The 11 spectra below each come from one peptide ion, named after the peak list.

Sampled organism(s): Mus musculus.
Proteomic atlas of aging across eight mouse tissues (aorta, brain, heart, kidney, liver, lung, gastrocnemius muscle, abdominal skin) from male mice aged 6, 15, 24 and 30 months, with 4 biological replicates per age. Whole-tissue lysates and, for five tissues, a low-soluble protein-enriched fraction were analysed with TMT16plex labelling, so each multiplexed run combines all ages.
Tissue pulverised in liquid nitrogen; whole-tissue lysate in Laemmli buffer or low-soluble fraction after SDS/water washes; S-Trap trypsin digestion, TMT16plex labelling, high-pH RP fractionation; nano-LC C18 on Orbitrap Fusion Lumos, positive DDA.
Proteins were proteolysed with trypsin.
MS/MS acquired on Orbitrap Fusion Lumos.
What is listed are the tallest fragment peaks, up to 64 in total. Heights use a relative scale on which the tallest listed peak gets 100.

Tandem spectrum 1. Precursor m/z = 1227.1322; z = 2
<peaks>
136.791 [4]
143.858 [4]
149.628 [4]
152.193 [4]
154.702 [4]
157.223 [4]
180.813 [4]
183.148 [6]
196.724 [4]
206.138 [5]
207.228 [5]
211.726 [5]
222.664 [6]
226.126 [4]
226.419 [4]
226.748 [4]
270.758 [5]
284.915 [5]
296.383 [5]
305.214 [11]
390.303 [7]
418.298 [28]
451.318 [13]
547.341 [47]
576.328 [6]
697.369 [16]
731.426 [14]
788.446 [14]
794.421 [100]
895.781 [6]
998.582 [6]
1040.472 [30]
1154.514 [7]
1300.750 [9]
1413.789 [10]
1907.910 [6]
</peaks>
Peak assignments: y1 451.318 | y3 697.369 | y4 794.421 | y6 1040.472 | y7 1154.514 | b1 418.298 | b2 547.341 | b4 731.426 | b5 788.446 | b7 998.582 | b11 1413.789 | a1 390.303 | cleaved tag 305.214
Ranking:
* [+304.2071]-LEPSGPISTINPC[+45.9877]PPC[+45.9877]K[+304.2071], probable, 90%

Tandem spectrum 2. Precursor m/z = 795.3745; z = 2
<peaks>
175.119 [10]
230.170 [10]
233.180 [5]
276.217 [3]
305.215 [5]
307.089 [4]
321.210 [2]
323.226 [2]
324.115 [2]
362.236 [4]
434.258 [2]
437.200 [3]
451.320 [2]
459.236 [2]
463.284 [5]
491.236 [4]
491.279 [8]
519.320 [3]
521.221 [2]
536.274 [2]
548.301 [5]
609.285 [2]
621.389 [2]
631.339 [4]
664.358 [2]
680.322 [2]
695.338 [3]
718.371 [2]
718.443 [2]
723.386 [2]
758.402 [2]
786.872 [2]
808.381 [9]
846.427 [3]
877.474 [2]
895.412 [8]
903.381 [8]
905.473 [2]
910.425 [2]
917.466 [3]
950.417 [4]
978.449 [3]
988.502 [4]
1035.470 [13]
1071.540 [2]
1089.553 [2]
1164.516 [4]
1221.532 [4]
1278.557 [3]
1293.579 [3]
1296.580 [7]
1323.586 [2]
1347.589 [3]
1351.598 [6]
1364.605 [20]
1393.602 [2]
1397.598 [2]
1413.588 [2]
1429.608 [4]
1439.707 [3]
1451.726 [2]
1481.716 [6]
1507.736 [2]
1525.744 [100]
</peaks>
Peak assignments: y1 175.119 | y2 324.115 | y3 437.200 | y5 609.285 | y6 680.322 | y7 808.381 | y8 895.412 | b1 362.236 | b2 491.279 | b3 548.301 | b4 695.338 | b6 910.425 | y2-NH3 307.089 | y4-NH3 521.221 | y9-CH4SO 978.449 | y11-CH4SO 1164.516 | b4-CH4SO 631.339 | b5-CH4SO 718.371 | b6-CH4SO 846.427 | b7-CH4SO 917.466 | b8-CH4SO 988.502 | b8-NH3 1035.470 | b9-CH4SO 1089.553 | a2 463.284 | cleaved tag 305.215
Ranking:
* [+304.2071]-GEGM[+15.9949]SQAATIC[+45.9877]R, probable, 90%

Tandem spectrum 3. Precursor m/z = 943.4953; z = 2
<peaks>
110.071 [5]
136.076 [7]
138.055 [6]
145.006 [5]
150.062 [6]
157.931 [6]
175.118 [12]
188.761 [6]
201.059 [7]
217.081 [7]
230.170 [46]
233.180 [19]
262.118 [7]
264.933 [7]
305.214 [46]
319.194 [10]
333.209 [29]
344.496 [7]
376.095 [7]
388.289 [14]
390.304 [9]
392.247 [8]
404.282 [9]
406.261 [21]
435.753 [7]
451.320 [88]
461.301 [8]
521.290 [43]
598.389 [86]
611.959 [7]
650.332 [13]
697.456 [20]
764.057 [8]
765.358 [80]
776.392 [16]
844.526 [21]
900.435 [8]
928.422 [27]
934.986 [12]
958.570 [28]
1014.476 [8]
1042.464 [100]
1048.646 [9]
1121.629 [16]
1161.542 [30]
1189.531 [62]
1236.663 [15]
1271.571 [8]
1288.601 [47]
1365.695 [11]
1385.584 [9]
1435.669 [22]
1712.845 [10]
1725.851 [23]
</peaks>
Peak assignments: y1 451.320 | y2 598.389 | y3 697.456 | y4 844.526 | y5 958.570 | y6 1121.629 | y7 1236.663 | y8 1365.695 | b1 406.261 | b2 521.290 | b3 650.332 | b4 765.358 | b5 928.422 | b6 1042.464 | b7 1189.531 | b8 1288.601 | b9 1435.669 | b8-NH3 1271.571 | a6 1014.476 | a7 1161.542 | p-NH3++ 934.986 | int(NF) 262.118 | immonium Y 136.076 | cleaved tag 305.214
Ranking:
* [TMTpro]-TDEDYNFVFK[TMTpro], confident, 99%

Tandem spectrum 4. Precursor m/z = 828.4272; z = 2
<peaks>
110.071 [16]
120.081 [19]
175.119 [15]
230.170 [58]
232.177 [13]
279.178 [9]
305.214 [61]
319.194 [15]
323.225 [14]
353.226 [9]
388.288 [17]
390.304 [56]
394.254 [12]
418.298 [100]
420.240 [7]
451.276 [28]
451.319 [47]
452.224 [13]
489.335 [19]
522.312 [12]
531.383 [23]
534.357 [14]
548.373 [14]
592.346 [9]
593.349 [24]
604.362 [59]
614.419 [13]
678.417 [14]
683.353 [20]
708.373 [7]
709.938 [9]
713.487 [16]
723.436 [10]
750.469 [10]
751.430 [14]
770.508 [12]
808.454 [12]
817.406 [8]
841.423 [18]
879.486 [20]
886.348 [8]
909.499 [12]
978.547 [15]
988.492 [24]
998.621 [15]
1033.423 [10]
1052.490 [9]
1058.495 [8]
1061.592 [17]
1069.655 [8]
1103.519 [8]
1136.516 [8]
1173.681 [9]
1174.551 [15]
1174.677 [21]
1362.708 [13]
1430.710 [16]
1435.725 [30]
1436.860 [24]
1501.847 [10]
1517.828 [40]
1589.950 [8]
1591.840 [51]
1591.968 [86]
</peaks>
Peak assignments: y1 451.319 | y6 1052.490 | b1 418.298 | b2 489.335 | b3 604.362 | b4 751.430 | b5 808.454 | b6 909.499 | b7 1058.495 | y2-CH4SO 534.357 | y3-CH4SO 683.353 | y5-CH4SO 841.423 | y6-CH4SO 988.492 | y7-CH4SO 1103.519 | y8-CH4SO 1174.551 | a1 390.304 | a4 723.436 | immonium F 120.081 | cleaved tag 305.214
Ranking:
* [+304.2071]-LADFGTC[+45.9877]M[+15.9949]K[+304.2071], probable, 90%

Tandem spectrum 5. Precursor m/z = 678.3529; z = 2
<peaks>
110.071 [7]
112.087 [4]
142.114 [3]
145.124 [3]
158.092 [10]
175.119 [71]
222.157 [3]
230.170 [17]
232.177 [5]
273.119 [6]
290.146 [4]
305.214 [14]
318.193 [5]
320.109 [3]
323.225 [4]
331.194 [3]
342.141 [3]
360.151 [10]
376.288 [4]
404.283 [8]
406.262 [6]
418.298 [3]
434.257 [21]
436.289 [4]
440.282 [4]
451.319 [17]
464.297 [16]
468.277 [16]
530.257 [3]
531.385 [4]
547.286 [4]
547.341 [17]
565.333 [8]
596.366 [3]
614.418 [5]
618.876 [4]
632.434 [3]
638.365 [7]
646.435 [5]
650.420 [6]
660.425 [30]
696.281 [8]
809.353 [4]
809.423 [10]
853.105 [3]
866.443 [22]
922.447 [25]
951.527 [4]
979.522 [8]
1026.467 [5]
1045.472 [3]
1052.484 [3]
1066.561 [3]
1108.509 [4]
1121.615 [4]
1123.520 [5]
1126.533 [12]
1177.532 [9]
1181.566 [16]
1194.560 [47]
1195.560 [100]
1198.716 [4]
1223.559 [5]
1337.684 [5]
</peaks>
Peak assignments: y1 175.119 | y2 290.146 | y5 547.286 | y6 696.281 | y8 922.447 | b1 434.257 | b2 547.341 | b3 660.425 | b4 809.423 | b5 866.443 | b6 979.522 | b7 1066.561 | y1-NH3 158.092 | y2-NH3 273.119 | y3-NH3 360.151 | y5-NH3 530.257 | a1 406.262 | a3 632.434 | a6 951.527 | int(LC[+45.9877]G) 320.109 | immonium R-NH3 112.087 | cleaved tag 305.214
Ranking:
* [+304.2071]-ELLC[+45.9877]GLSDR, probable, 90%

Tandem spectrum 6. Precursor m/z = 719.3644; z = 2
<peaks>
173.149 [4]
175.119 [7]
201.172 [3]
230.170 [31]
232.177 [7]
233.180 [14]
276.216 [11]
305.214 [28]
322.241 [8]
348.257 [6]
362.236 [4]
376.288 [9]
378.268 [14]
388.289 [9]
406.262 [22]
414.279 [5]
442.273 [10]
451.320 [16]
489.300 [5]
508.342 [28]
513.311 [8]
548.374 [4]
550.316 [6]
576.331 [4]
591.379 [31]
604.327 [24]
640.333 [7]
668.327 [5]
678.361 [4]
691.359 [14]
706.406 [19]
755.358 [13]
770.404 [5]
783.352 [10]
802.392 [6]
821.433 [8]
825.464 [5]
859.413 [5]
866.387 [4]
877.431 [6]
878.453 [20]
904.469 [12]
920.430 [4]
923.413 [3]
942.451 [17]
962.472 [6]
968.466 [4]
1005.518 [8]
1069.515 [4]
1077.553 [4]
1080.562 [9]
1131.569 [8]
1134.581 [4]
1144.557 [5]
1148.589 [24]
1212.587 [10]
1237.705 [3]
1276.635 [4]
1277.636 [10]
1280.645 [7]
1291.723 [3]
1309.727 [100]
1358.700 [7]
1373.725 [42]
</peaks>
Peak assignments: y1 451.320 | y2 508.342 | y4 770.404 | b1 406.262 | b3 668.327 | b4 783.352 | y3-CH4SO 591.379 | y4-CH4SO 706.406 | y5-CH4SO 821.433 | y6-CH4SO 968.466 | b2-CH4SO 489.300 | b3-CH4SO 604.327 | b5-CH4SO 866.387 | b6-CH4SO 923.413 | a1 378.268 | a3 640.333 | a4 755.358 | cleaved tag 305.214
Ranking:
* [TMTpro]-TM[Oxidation]DDM[Oxidation]GK[TMTpro], probable, 90%

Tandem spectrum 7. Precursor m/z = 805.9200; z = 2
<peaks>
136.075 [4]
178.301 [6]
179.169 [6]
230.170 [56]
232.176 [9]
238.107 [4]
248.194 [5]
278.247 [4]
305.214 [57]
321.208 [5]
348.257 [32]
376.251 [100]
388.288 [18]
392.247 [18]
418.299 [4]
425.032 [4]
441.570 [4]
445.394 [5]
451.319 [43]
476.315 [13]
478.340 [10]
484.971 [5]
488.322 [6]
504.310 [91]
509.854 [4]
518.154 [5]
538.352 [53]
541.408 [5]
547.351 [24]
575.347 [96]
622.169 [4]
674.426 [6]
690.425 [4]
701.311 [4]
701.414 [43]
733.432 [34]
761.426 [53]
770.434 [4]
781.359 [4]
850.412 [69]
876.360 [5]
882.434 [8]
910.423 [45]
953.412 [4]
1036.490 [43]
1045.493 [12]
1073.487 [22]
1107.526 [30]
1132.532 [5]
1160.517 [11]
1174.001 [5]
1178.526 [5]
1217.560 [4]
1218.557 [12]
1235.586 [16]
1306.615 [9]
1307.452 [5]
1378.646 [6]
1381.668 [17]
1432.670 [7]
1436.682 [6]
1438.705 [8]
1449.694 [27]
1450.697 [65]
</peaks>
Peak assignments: y1 451.319 | y2 538.352 | y3 701.414 | y4 850.412 | y5 1036.490 | y6 1107.526 | y7 1235.586 | b1 376.251 | b2 504.310 | b3 575.347 | b4 761.426 | b5 910.423 | b6 1073.487 | b7 1160.517 | y7-NH3 1218.557 | a1 348.257 | a2 476.315 | a3 547.351 | a4 733.432 | a5 882.434 | a6 1045.493 | immonium Y 136.075 | cleaved tag 305.214
Ranking:
* [+304.2071]-AQAWC[+45.9877]YSK[+304.2071], probable, 90%

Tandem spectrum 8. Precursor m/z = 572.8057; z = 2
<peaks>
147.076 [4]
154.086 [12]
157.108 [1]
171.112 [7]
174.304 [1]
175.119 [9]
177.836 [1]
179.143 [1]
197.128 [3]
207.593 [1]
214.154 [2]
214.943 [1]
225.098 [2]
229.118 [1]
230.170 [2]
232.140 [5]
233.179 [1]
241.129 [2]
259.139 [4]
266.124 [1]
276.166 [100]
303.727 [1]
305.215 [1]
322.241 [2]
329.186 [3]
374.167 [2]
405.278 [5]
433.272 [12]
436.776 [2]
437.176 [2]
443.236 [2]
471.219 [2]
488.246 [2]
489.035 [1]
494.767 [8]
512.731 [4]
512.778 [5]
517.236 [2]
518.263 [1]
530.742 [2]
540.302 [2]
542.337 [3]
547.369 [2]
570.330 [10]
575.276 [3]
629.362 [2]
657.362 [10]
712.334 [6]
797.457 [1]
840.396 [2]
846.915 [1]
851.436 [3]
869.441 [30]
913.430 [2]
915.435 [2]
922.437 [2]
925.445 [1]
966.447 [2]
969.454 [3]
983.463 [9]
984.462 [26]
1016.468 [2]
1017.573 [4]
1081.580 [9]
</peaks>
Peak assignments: y1 175.119 | y2 276.166 | y4 488.246 | y5 575.276 | y6 712.334 | b1 433.272 | b2 570.330 | b3 657.362 | b5 869.441 | y1-H2O 157.108 | y2-NH3 259.139 | y3-NH3 374.167 | y4-NH3 471.219 | b5-H2O 851.436 | a1 405.278 | a2 542.337 | a3 629.362 | int(HS) 225.098 | int(HSPD) 437.176 | cleaved tag 305.215
Ranking:
* [TMTpro]-QHSPDTR, probable, 95%

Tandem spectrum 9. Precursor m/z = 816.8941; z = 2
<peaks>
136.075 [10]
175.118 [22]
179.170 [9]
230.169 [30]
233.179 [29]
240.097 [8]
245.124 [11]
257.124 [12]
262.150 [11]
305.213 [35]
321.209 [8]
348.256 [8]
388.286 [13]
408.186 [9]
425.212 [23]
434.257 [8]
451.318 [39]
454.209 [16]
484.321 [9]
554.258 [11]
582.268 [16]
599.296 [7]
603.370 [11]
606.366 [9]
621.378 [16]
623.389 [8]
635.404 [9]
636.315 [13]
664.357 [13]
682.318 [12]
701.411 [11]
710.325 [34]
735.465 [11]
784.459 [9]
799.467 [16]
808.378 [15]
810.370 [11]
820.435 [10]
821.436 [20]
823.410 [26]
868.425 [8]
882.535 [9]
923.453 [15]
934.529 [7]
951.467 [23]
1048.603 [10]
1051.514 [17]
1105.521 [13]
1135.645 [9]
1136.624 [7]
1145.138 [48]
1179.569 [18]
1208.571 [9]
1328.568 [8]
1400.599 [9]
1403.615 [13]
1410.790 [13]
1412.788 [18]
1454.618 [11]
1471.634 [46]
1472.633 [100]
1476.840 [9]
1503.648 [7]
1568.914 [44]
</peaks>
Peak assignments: y1 175.118 | y2 262.150 | y3 425.212 | y4 554.258 | y5 682.318 | y6 810.370 | y7 923.453 | y8 1051.514 | y9 1179.569 | b1 454.209 | b2 582.268 | b3 710.325 | b4 823.410 | b5 951.467 | b7 1208.571 | y2-NH3 245.124 | y3-NH3 408.186 | p-NH3++ 808.378 | immonium Y 136.075 | cleaved tag 305.213
Ranking:
* [+304.2071]-C[+45.9877]QQLQQEYSR, probable, 90%

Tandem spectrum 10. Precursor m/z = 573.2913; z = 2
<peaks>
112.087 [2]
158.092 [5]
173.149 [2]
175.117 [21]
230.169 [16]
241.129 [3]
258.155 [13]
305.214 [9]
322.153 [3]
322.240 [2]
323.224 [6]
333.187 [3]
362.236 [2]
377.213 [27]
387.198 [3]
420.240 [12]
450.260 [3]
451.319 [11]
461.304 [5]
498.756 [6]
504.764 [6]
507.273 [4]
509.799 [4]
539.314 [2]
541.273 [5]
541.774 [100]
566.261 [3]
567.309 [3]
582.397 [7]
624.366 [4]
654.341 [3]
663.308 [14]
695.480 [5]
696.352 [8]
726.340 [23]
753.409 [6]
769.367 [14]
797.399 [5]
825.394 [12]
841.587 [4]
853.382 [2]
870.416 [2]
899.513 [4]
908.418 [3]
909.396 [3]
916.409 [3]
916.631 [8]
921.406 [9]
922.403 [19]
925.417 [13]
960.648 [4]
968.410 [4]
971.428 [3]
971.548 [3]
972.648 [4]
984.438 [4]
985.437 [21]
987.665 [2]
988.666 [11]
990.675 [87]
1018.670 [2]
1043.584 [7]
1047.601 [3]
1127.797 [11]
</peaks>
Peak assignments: y1 175.117 | y3 377.213 | y6 726.340 | b1 420.240 | b2 507.273 | b3 654.341 | b4 769.367 | b5 870.416 | y1-NH3 158.092 | y2-H2O 258.155 | immonium R-NH3 112.087 | cleaved tag 305.214
Ranking:
* [TMTpro]-DSFDTTR, confident, 99%

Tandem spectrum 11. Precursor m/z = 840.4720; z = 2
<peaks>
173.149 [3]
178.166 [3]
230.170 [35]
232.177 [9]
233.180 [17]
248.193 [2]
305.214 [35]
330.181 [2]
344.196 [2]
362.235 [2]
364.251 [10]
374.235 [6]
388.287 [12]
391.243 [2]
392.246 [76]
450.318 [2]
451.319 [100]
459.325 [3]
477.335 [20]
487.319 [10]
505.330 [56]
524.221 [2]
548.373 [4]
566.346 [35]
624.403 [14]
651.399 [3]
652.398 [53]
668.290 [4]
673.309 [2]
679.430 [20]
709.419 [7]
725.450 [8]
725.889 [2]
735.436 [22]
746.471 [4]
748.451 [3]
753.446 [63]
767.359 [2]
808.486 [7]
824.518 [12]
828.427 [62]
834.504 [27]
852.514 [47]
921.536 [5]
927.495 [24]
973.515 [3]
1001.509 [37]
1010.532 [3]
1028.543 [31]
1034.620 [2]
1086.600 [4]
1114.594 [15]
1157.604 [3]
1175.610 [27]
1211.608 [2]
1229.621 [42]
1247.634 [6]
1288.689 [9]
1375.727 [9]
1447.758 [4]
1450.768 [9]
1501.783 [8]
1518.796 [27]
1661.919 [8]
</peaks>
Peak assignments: y1 451.319 | y2 566.346 | y3 679.430 | y4 828.427 | y5 927.495 | y6 1028.543 | y7 1175.610 | y8 1288.689 | b1 392.246 | b2 505.330 | b3 652.398 | b4 753.446 | b5 852.514 | b6 1001.509 | b7 1114.594 | b8 1229.621 | y6-H2O 1010.532 | y7-H2O 1157.604 | b2-H2O 487.319 | b4-H2O 735.436 | b5-H2O 834.504 | b8-H2O 1211.608 | a1 364.251 | a2 477.335 | a3 624.403 | a4 725.450 | a5 824.518 | a6 973.515 | a7 1086.600 | cleaved tag 305.214
Ranking:
* [+304.2071]-SIFTVC[+45.9877]LDK[+304.2071], probable, 90%